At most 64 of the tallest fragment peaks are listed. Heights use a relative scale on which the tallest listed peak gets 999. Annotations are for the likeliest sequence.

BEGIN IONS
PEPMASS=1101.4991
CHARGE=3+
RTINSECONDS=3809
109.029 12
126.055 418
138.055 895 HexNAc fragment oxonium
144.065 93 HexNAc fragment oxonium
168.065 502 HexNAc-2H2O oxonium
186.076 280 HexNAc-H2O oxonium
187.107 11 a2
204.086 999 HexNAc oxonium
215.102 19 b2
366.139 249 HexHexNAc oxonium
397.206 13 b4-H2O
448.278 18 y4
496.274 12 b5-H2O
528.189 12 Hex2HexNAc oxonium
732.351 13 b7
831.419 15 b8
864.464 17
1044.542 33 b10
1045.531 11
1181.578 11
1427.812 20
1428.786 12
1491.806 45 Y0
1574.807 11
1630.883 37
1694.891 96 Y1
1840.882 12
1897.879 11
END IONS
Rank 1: DVLSVM(+15.99)AVNVSTLK with an N-glycan of about 1810 Da, composition not settled, taking the precursor as the M+1 isotope peak
Confidence: 0.90
Close rivals: none close

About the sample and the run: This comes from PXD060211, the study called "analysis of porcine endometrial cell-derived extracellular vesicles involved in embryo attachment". The sample is from Sus scrofa domesticus. The digesting enzyme was trypsin. Data acquired on Q Exactive.